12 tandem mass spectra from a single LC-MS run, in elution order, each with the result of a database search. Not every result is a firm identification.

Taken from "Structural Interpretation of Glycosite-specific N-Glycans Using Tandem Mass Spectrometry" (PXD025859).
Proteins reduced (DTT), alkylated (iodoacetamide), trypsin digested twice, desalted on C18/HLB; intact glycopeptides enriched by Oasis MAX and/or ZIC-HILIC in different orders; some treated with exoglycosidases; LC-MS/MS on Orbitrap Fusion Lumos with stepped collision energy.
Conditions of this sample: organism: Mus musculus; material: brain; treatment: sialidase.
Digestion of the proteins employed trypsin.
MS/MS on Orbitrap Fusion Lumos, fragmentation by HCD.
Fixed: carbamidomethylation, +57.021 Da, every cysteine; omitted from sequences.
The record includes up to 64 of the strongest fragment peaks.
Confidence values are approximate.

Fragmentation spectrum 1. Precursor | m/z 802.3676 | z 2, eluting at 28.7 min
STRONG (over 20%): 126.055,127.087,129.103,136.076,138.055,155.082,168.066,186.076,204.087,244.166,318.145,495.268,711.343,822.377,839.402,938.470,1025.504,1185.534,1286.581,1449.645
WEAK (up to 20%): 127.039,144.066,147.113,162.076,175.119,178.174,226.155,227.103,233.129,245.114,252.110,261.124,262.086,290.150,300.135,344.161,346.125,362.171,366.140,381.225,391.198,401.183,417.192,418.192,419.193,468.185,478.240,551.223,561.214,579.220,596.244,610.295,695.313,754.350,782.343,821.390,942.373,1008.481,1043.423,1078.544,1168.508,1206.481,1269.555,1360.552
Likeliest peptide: GPYTCSVQTDNHPK
Reliability: near certain, 99%
Mods: only the fixed ones
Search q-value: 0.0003
Peak labels:
- b2, 155.082
- a2, 127.087
- y9, 1025.504
- y2, 244.166
- y10, 1185.534
- y11, 1286.581
- immonium Y, 136.076
- y7, 839.402
- y6, 711.343
- y8, 938.470
- y4, 495.268
- b3, 318.145
- y1-H2O, 129.103
- y7-NH3, 822.377
- y12, 1449.645
- b4, 419.193
- internal PY-CO, 233.129
- b4-H2O, 401.183
- y3, 381.225
- a3, 290.150
- a4, 391.198
- internal PYT-H2O, 344.161
- y10-NH3, 1168.508
- y5, 610.295
- y2-H2O, 226.155
- y9-NH3, 1008.481
- y7-H2O, 821.390
- b3-H2O, 300.135
- internal NH, 252.110
- b5, 579.220
- y1, 147.113
- y11-NH3, 1269.555
- internal TC, 262.086
- b5-H2O, 561.214
- internal PYT, 362.171
- internal PY, 261.124
- b12, 1360.552
- internal TDNH, 468.185
- y4-NH3, 478.240
- b11-NH3, 1206.481

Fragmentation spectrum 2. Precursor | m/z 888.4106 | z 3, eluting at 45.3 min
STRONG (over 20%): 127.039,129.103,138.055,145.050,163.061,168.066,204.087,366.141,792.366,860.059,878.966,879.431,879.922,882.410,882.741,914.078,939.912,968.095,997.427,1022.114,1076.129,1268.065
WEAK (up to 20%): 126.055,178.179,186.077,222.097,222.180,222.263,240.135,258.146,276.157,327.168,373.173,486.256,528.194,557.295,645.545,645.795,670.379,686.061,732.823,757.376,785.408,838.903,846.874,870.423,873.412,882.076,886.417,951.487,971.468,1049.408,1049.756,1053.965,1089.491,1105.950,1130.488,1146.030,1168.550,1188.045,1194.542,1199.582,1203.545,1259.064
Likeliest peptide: KEDIAIN(deam)GEVEGKEEEEQ(deam)ETQEK
Reliability: toss-up, 55%
Not ruled out: KEDIAIN(deam)GEVEGKEEEEQETQ(deam)EK (toss-up, 40%)
The doubt is over which residue is modified.
Peak labels, taking the likeliest candidate:
- precursor-NH3 3+, 882.741
- precursor-H2O 3+, 882.410
- y1-H2O, 129.103
- y17 2+, 997.427
- y16 2+, 939.912
- y22 2+, 1268.065
- b7, 785.408
- y19 2+, 1089.491
- b6, 670.379
- y21 2+, 1203.545
- y18 2+, 1053.965
- b3, 373.173
- y20 2+, 1146.030
- y12 2+, 732.823
- b4, 486.256
- b21 2+, 1194.542
- b16 2+, 886.417
- y2, 276.157
- b5, 557.295
- b2-H2O, 240.135
- b9, 971.468
- b14 2+, 757.376
- b11, 1199.582
- b2, 258.146
- b22 2+, 1259.064
- y14 2+, 846.874

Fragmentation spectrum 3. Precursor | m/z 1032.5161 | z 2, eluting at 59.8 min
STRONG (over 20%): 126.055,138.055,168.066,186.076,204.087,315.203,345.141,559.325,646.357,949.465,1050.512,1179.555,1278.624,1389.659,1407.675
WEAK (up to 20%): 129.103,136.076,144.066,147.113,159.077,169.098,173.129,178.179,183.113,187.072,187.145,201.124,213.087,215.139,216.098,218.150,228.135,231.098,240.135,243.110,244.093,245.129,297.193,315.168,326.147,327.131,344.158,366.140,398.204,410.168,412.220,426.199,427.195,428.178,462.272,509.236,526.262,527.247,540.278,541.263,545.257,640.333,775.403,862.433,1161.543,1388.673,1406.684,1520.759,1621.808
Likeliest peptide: VTGGQ(deam)TIQVETSSESPFPAK
Reliability: toss-up, 45%
Not ruled out: VTGGQTIQ(deam)VETSSESPFPAK (long shot, 10%)
The doubt is over which residue is modified.
Peak labels, taking the likeliest candidate:
- y3, 315.203
- y5, 559.325
- y11, 1179.555
- y6, 646.357
- y12, 1278.624
- y10, 1050.512
- internal TGGQ(deam), 345.141
- y13-NH3, 1389.659
- y9, 949.465
- b2, 201.124
- y13, 1406.684
- y1-H2O, 129.103
- y8, 862.433
- y1, 147.113
- b6-H2O, 527.247
- a2, 173.129
- internal GQ(deam), 187.072
- internal Q(deam)T-H2O, 213.087
- internal GGQ(deam), 244.093
- y4, 462.272
- b6, 545.257
- y11-H2O, 1161.543
- b3-H2O, 240.135
- y3-H2O, 297.193
- internal TGG, 216.098
- b7-H2O, 640.333
- internal PA, 169.098
- internal TI, 215.139
- y2, 218.150
- b5-H2O, 426.199
- internal TI-CO, 187.145
- y7, 775.403
- internal PF, 245.129
- b2-H2O, 183.113
- internal Q(deam)T, 231.098
- y13-H2O, 1388.673
- b4, 315.168
- internal QV, 228.135
- internal TG, 159.077

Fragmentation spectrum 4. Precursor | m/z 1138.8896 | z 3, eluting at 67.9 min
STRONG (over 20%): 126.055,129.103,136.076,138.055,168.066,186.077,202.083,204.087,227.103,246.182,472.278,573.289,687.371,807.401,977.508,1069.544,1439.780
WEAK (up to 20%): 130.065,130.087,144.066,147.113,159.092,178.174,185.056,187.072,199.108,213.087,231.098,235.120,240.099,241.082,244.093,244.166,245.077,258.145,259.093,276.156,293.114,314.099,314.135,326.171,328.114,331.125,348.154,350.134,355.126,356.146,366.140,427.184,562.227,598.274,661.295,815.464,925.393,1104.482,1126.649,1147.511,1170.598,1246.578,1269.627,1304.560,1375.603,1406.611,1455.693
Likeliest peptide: AFQ(deam)FVETHGEVCPANWTPESPTIKPSPTASK
Reliability: very likely, 85%
Mods: deamidation on Q3
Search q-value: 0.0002
Peak labels:
- y6-NH3, 573.289
- y7, 687.371
- y14, 1439.780
- y1-H2O, 129.103
- y1, 147.113
- y8, 815.464
- b12, 1406.611
- y11, 1126.649
- immonium W, 159.092
- b11, 1246.578
- internal PES, 314.135
- b10, 1147.511
- y1-NH3, 130.087
- b3, 348.154

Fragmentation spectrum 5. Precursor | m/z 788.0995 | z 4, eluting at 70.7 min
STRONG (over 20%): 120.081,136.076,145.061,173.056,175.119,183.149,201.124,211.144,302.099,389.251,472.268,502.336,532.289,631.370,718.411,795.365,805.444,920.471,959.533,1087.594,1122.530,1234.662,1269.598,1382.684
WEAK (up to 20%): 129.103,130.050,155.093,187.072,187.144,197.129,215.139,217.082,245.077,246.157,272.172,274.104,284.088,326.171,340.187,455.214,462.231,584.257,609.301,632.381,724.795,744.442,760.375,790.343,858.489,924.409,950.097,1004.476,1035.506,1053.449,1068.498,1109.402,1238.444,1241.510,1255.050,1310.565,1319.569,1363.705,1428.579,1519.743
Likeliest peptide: DGEPIEN(deam)EEEDDEKHIFSDDSSELTIR
Reliability: very likely, 90%
Mods: deamidation on N7
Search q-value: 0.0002
Peak labels:
- internal PI-CO, 183.149
- y11, 1269.598
- y4, 502.336
- y10, 1122.530
- b2, 173.056
- internal PI, 211.144
- y7, 805.444
- y3, 389.251
- y6, 718.411
- y1, 175.119
- y12, 1382.684
- y8, 920.471
- a2, 145.061
- immonium F, 120.081
- b3, 302.099
- internal GE, 187.072
- y22 2+, 1319.569
- y13, 1519.743
- internal EPI, 340.187
- internal LT, 215.139
- internal PIEN(deam), 455.214
- y9, 1035.506
- internal LT-H2O, 197.129
- b3-H2O, 284.088
- internal EN(deam), 245.077
- internal PIEN(deam)E, 584.257
- y21 2+, 1255.050
- internal SE, 217.082
- a3, 274.104
- y22-H2O 2+, 1310.565
- y18 2+, 1068.498
- y24 3+, 950.097
- y13 2+, 760.375
- internal LT-CO, 187.144

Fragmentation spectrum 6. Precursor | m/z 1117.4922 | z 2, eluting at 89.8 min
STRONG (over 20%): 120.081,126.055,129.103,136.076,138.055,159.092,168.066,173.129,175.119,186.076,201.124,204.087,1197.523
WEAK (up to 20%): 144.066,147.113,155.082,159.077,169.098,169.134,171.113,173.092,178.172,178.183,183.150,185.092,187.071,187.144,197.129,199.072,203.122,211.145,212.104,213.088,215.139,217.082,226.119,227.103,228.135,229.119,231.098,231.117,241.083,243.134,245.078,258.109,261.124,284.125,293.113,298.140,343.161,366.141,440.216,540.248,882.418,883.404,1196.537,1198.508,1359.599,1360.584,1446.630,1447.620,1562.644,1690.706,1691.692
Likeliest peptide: TVNDLEDSYGQQ(deam)WTYEQ(deam)R
Reliability: toss-up, 40%
Not ruled out: TVNDLEDSYGQ(deam)QWTYEQ(deam)R (long shot, 25%); TVNDLEDSYGQ(deam)Q(deam)WTYEQR (long shot, 10%)
The doubt is over which residue is modified.
Peak labels, taking the likeliest candidate:
- immonium Y, 136.076
- b2, 201.124
- a2, 173.129
- y1, 175.119
- immonium W, 159.092
- y9, 1197.523
- y11, 1447.620
- y13, 1691.692
- y6, 883.404
- y12, 1562.644
- b3-NH3, 298.140
- y10, 1360.584
- internal NDL, 343.161

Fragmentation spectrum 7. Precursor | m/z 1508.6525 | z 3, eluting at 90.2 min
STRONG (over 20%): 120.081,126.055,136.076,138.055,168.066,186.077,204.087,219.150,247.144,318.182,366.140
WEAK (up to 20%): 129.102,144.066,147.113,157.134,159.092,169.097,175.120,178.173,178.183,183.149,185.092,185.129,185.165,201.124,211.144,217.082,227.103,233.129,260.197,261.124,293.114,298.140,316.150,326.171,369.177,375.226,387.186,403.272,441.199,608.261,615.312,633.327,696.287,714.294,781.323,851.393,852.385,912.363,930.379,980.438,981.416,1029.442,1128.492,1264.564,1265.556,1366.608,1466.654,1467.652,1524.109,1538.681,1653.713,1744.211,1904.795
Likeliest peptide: FVAISDLYEPIDDGSESQVFCSCSYDATTHFETTCN(deam)DIK selected as M+1
Reliability: very likely, 90%
Mods: deamidation on N36
Peak labels:
- b3, 318.182
- b2, 247.144
- a2, 219.150
- immonium Y, 136.076
- immonium F, 120.081
- b6, 633.327
- internal ISD, 316.150
- internal AISD, 387.186
- y13, 1538.681
- internal PIDD, 441.199
- y2, 260.197
- y10, 1265.556
- y9, 1128.492
- y1-H2O, 129.102
- internal PID, 326.171
- y11, 1366.608
- y8, 981.416
- y12, 1467.652
- y1, 147.113
- internal ISD-H2O, 298.140
- b6-H2O, 615.312
- y14, 1653.713
- y3, 375.226
- y7, 852.385

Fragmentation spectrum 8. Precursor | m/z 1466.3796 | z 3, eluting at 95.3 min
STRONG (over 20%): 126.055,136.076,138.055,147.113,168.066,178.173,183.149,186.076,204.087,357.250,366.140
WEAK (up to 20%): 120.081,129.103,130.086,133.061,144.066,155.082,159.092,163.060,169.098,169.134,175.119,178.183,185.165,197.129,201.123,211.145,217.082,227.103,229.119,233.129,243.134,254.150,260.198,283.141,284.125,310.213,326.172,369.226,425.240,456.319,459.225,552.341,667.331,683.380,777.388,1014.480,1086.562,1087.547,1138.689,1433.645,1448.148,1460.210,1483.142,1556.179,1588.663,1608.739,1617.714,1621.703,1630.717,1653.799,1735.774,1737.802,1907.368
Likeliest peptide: LN(deam)Q(deam)ATVTSNRPGLFYGQCSEICGSNHSFMPIVLEMVPLK
Reliability: long shot, 25%
Not ruled out: LN(deam)QATVTSN(deam)RPGLFYGQCSEICGSNHSFMPIVLEMVPLK (long shot, 15%); LN(deam)QATVTSNRPGLFYGQ(deam)CSEICGSNHSFMPIVLEMVPLK (long shot, 5%); LN(deam)QATVTSNRPGLFYGQCSEICGSNHSFMPIVLEMVPLK selected as M+1 (long shot, 5%)
Peak labels, taking the likeliest candidate:
- y3, 357.250
- y1, 147.113
- immonium Y, 136.076
- y1-H2O, 129.103
- immonium F, 120.081
- y2, 260.198
- internal PIV, 310.213
- y4, 456.319
- y1-NH3, 130.086
- y10, 1138.689
- b29-NH3 2+, 1621.703
- b10, 1087.547
- b28-NH3 2+, 1556.179
- y19 2+, 1086.562
- b2, 229.119
- internal PIVLEM, 683.380
- a2, 201.123
- internal PIVLE, 552.341

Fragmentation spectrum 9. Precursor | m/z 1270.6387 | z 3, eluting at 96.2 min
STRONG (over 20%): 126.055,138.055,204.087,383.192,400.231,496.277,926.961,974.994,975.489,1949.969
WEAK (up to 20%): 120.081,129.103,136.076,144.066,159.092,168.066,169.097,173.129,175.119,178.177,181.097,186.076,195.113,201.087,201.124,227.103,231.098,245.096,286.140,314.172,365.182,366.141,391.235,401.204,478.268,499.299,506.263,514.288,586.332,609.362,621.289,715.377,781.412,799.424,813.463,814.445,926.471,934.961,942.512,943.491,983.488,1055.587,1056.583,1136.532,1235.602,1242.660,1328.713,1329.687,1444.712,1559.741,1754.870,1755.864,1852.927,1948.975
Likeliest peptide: EALSIIGDINTTTVSTPM(ox)PPPVDDSWLQ(deam)VQ(deam)SVPAGR
Reliability: very likely, 95%
Mods: oxidation on M18, deamidation on Q28 and deamidation on Q30
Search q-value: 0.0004
Peak labels:
- y4, 400.231
- y18 2+, 975.489
- y17 2+, 926.961
- b4-H2O, 383.192
- y18, 1949.969
- b5-H2O, 496.277
- y16, 1755.864
- y6, 586.332
- b13, 1329.687
- internal PM(ox), 245.096
- y8, 814.445
- y9-NH3, 926.471
- y7, 715.377
- y9, 943.491
- y13, 1444.712
- y17, 1852.927
- internal PPPVD, 506.263
- y10, 1056.583
- y14, 1559.741
- internal PPPVDD, 621.289
- y1, 175.119
- b5, 514.288
- internal LS, 201.124
- b2, 201.087
- b8-H2O, 781.412
- internal LS-CO, 173.129
- internal PPPV, 391.235
- b6-H2O, 609.362
- immonium W, 159.092
- y5, 499.299
- b3, 314.172
- internal PP, 195.113
- b8, 799.424
- y11, 1242.660
- internal IGD, 286.140
- b4, 401.204
- internal PA, 169.097

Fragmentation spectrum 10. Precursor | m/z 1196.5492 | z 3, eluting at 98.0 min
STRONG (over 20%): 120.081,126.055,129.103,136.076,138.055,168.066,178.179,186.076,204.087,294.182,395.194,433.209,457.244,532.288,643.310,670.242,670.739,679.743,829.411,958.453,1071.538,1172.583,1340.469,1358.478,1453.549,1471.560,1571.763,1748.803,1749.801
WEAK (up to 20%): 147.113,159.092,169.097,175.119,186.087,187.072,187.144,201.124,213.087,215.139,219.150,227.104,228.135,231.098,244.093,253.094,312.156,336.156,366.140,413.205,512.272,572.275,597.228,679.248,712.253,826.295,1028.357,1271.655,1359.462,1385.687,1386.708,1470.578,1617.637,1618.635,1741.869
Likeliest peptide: HDSEQDNSDNN(deam)TIFVQGLGENVTIESVADYFK selected as M+1
Reliability: very likely, 90%
Mods: deamidation on N11
Peak labels:
- immonium F, 120.081
- y10, 1172.583
- immonium Y, 136.076
- y8, 958.453
- b12-H2O 2+, 670.739
- y14, 1571.763
- b12-H2O, 1340.469
- y5, 643.310
- b13, 1471.560
- b12, 1358.478
- y7, 829.411
- y2, 294.182
- y9, 1071.538
- y1-H2O, 129.103
- y3, 457.244
- b12 2+, 679.743
- b13-H2O, 1453.549
- y4, 572.275
- b9, 1028.357
- b14, 1618.635
- b7, 826.295
- b6, 712.253
- b5, 597.228
- internal QD, 244.093
- internal GE, 187.072
- y11, 1271.655
- y1, 147.113
- internal TI-CO, 187.144
- internal QG, 186.087
- internal TI, 215.139
- y16, 1741.869
- b2, 253.094
- internal VQ, 228.135
- internal VT, 201.124
- y12, 1385.687

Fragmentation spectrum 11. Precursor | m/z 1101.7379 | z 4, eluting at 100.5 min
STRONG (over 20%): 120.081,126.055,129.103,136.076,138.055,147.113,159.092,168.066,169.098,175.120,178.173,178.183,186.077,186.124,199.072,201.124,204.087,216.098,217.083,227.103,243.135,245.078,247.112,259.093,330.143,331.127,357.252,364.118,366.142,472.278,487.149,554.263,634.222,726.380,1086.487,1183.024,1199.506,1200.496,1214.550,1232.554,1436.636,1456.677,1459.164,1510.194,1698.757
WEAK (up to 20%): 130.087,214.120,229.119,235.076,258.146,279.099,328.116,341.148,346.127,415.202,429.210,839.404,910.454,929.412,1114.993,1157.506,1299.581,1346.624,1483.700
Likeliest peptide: SQNVSM(ox)ESEVYDTPENIVHGSGSQ(deam)LFDHVAECLGDFMEK selected as M+1
Reliability: likely, 75%
Not ruled out: SQNVSM(ox)ESEVYDTPEN(deam)IVHGSGSQLFDHVAECLGDFMEK selected as M+1 (long shot, 10%)
Peak labels, taking the likeliest candidate:
- b2, 216.098
- immonium Y, 136.076
- immonium F, 120.081
- b3, 330.143
- y1-H2O, 129.103
- y4, 554.263
- y21 2+, 1183.024
- y1, 147.113
- y10, 1199.506
- b2-NH3, 199.072
- internal SM(ox)E, 364.118
- y26 2+, 1459.164
- b23 2+, 1232.554
- internal PEN, 341.148
- b4, 429.210
- y2-H2O, 258.146
- internal ESE-H2O, 328.116
- y7, 839.404
- y1-NH3, 130.087
- internal ESE, 346.127

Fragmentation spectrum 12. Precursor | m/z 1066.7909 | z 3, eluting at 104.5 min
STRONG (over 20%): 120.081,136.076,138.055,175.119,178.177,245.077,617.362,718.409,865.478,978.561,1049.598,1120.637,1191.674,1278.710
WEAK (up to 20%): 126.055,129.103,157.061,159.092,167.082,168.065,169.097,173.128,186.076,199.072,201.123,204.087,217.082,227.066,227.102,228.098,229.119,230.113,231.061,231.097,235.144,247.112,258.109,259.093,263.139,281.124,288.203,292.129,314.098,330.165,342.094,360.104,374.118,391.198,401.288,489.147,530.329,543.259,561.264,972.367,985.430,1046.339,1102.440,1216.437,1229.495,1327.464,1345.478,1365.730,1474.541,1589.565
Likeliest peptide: VYQTS(ph)PTDEDEEDDESSAAALFTSELLR
Reliability: likely, 80%
Not ruled out: VYQT(ph)SPTDEDEEDDESSAAALFTSELLR (long shot, 15%)
The doubt is over which residue is modified.
Peak labels, taking the likeliest candidate:
- y7, 865.478
- y9, 1049.598
- y10, 1120.637
- y8, 978.561
- y6, 718.409
- y1, 175.119
- immonium Y, 136.076
- y5, 617.362
- y11, 1191.674
- immonium F, 120.081
- internal DE, 245.077
- y12, 1278.710
- internal DED, 360.104
- b5-H3PO4, 561.264
- y2, 288.203
- y3, 401.288
- b3, 391.198
- internal TD, 217.082
- y13, 1365.730
- y4, 530.329
- b10, 1216.437
- internal DED-H2O, 342.094
- b8, 972.367
- internal QT, 230.113
- a2, 235.144
- b2, 263.139
- b11, 1345.478
- internal EE, 259.093
- internal DEDE, 489.147
- b13, 1589.565
- internal EE-CO, 231.097
- internal YQ, 292.129
- b11-H2O, 1327.464
- internal DD, 231.061
- internal DE-H2O, 227.066
- internal TD-H2O, 199.072
- internal EDE, 374.118
- internal SEL, 330.165